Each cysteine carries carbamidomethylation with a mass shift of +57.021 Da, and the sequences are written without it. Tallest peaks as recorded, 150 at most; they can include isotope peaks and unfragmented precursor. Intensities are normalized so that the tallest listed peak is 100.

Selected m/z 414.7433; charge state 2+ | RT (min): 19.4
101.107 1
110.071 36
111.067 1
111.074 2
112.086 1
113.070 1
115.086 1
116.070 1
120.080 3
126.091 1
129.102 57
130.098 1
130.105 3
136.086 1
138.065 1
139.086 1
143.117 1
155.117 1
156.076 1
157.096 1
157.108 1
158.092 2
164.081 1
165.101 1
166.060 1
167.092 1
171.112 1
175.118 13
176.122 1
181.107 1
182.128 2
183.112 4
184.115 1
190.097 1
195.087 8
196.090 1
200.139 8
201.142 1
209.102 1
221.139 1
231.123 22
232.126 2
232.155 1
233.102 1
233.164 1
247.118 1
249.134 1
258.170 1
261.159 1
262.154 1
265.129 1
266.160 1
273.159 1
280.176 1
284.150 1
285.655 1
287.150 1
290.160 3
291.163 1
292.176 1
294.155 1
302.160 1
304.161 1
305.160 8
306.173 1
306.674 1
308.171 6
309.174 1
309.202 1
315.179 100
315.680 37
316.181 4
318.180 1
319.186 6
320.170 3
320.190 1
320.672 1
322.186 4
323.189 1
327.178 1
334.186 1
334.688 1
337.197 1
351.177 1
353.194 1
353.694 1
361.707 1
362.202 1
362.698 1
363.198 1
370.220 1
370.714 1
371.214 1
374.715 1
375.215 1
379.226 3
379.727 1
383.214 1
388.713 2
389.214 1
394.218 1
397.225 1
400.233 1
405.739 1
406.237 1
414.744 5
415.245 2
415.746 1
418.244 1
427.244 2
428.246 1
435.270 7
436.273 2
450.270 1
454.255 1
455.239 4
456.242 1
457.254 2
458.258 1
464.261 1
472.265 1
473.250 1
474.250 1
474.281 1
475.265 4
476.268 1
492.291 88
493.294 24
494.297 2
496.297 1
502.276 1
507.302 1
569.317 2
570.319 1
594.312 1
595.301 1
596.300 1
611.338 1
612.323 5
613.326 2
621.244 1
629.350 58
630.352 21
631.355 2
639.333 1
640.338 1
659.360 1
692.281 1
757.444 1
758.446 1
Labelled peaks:
y_1 +R: 175.118
y_2 +F: 322.186
y_3 +L: 435.270
y_4 +G: 492.291
y_5 +H: 629.350
y_5++: 315.179
y_6 +K: 757.444
y_6++: 379.226
b_2 +AK: 200.139
b_3 +H: 337.197
b_4 +G: 394.218
b_5 +L: 507.302
y_1-H2O: 157.108
y_1-NH3: 158.092
y_2-NH3: 305.160
y_3-NH3: 418.244
y_4-H2O: 474.281
y_4-NH3: 475.265
y_5-NH3: 612.323
y_6-NH3++: 370.714
b_2-H2O: 182.128
b_2-NH3: 183.112
b_3-H2O: 319.186
b_3-NH3: 320.170
a_3: 309.202
precursor-H2O++: 405.739
precursor++: 414.744
internal-GL-CO: 143.117
internal-HG-CO: 167.092
internal-GL: 171.112
internal-HG: 195.087
internal-LF-CO: 233.164
internal-LF: 261.159
internal-KH: 266.160
internal-HGL: 308.171
internal-GLF: 318.180
internal-HGLF: 455.239
immonium K: 101.107
immonium H: 110.071
immonium R-NH3: 112.086
immonium F: 120.080
immonium H M+1: 111.074
y_1 M+1: 176.122
b_2-NH3 M+1: 184.115
internal-HG M+1: 196.090
b_2 M+1: 201.142
internal-HGL M+1: 309.174
y_5++ M+1: 315.680
y_5++ M+2: 316.181
b_3-H2O M+1: 320.190
y_2 M+1: 323.189
y_6-NH3++ M+1: 371.214
y_6++ M+1: 379.727
precursor-H2O++ M+1: 406.237
precursor++ M+1: 415.245
precursor++ M+2: 415.746
y_3 M+1: 436.273
internal-HGLF M+1: 456.242
y_4-NH3 M+1: 476.268
y_4 M+1: 493.294
y_4 M+2: 494.297
y_5-NH3 M+1: 613.326
y_5 M+1: 630.352
y_5 M+2: 631.355
y_6 M+1: 758.446
Match: AKHGLFR
Confidence in the match: 0.99
Chemical formula: C38H61N13O8
Theoretical neutral mass: 827.4766 Da
Mass error: -5.5 ppm
Cleavages seen: 6 of 6
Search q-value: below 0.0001
Protein: Large ribosomal subunit protein uL6 (rplF, A5FN06)
Location: 62-68
Protein's organism: Flavobacterium johnsoniae
Neutral mass: 827.472 Da

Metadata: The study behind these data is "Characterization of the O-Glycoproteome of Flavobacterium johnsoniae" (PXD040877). The biological material was derived from Flavobacterium johnsoniae UW101. The sample: strain: UW101; material: soluble fraction; extract: SDS-PAGE gel bands, trypsin digest. The peptides result from digestion with trypsin. Instrument of acquisition: Orbitrap Fusion Lumos.